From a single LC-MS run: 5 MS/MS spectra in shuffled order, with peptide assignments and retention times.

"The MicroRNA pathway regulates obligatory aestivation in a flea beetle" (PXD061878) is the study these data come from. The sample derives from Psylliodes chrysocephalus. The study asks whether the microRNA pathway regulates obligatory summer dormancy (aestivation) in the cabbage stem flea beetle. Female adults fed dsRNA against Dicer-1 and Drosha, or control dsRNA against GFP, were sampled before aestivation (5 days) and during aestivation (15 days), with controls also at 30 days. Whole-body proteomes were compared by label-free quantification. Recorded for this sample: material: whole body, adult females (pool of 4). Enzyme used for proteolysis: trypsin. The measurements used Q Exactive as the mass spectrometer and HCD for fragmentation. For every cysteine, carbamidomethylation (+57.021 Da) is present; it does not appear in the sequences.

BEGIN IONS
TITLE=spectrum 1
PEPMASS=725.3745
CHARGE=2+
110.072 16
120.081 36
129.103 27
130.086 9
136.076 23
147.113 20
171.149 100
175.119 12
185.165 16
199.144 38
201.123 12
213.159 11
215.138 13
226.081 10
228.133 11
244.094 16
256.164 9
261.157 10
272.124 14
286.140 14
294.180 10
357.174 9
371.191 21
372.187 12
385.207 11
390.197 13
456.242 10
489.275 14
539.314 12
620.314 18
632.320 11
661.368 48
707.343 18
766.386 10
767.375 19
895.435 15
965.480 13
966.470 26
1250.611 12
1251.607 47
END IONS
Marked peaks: 171.149: a2, 1251.607: y11, 199.144: b2, 120.081: Imm-F, 129.103: y1-H2O, 966.470: y8, 371.191: b4, 147.113: y1, 767.375: y6, 620.314: y5, 244.094: internal Q(+0.98)N, 895.435: y7, 272.124: internal VGD, 286.140: internal GDL, 489.275: y4, 390.197: y3, 372.187: y3-H2O, 385.207: internal VGDL, 261.157: y2, 357.174: internal GDLA, 256.164: b3, 130.086: y1-NH3
Sequence: VVGDLAQFMVQ(+0.98)NK
Est. probability: 85%
Not ruled out: VVGDLAQFMVQN(+0.98)K, probability 10%
Localization is not certain.
tR = 56.8 min

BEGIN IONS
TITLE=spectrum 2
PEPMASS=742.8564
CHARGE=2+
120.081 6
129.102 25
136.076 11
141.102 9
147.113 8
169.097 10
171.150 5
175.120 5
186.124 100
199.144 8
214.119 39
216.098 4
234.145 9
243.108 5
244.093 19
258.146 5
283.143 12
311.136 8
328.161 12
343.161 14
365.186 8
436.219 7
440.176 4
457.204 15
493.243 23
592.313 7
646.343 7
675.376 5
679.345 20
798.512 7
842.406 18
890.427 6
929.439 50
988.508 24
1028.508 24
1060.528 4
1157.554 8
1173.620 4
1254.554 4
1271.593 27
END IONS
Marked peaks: 186.124: a2, 929.439: y9, 214.119: b2, 1271.593: y12, 129.102: y1-H2O, 1028.508: y10, 493.243: y5, 679.345: y7, 244.093: internal NQ(+0.98), 842.406: y8, 457.204: b4, 343.161: internal VNQ(+0.98), 328.161: b3, 136.076: Imm-Y, 234.145: y2, 365.186: y3, 311.136: b3-NH3, 1157.554: y11, 147.113: y1, 592.313: y6, 436.219: y4, 440.176: b4-NH3, 216.098: internal NQ(+0.98)-CO
Sequence: NVNQ(+0.98)VSYSVGAMSK
Est. probability: 99%
tR = 30.2 min

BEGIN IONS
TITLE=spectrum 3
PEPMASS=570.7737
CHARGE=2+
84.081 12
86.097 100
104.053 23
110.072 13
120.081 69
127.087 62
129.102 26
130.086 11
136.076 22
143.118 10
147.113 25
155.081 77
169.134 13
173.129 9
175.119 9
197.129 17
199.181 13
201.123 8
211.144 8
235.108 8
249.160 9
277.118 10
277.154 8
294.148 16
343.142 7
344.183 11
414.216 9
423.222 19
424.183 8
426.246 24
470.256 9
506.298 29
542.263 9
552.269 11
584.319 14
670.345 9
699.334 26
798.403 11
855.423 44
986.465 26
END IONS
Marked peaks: 155.081: b2, 120.081: Imm-F, 127.087: a2, 855.423: y7, 129.102: y1-H2O, 986.465: y8, 699.334: y5, 147.113: y1, 104.053: Imm-M, 423.222: y3, 84.081: Imm-K-NH3, 130.086: y1-NH3, 552.269: y4, 798.403: y6, 277.118: internal FE, 542.263: y9^2+, 424.183: internal FEF, 343.142: b4
Sequence: GPMGVFEFEK
Est. probability: 99%
tR = 47.7 min

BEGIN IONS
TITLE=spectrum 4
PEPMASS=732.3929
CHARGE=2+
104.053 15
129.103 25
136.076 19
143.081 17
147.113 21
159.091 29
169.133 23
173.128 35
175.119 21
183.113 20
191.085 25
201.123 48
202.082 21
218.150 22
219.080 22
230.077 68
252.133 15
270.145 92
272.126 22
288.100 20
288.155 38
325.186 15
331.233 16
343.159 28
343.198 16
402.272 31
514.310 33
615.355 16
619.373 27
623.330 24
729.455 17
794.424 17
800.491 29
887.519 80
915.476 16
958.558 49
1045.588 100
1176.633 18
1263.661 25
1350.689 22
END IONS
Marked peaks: 1045.588: y11, 270.145: b3-H2O, 887.519: y9, 958.558: y10, 201.123: b2, 288.155: b3, 173.128: a2, 402.272: y4, 800.491: y8, 1263.661: y13, 129.103: y1-H2O, 191.085: internal SM-CO, 623.330: y13-H2O^2+, 218.150: y2, 219.080: internal SM, 1350.689: y14, 147.113: y1, 183.113: b2-H2O, 1176.633: y12, 729.455: y7, 331.233: y3, 104.053: Imm-M
Sequence: ISSMSASADVLALAK
Est. probability: 99%
tR = 51.7 min

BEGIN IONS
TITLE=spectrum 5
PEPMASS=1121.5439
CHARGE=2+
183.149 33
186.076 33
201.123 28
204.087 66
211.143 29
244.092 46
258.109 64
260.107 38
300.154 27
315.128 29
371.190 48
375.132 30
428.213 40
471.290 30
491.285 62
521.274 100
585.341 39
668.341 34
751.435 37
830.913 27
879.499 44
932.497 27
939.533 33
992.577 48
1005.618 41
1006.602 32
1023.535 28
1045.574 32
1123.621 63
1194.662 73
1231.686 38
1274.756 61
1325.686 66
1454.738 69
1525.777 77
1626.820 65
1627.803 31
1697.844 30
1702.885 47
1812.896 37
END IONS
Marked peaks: 1525.777: y14, 1194.662: y11, 1454.738: y13, 1325.686: y12, 1626.820: y15, 1123.621: y10, 491.285: y5, 992.577: y9, 879.499: y8, 751.435: y7, 1812.896: y17, 375.132: internal MQD, 1697.844: y16, 315.128: internal QDA
Sequence: VAMQDATAQ(+0.98)MAMLQFISSGLK
Est. probability: 99%
tR = 86.4 min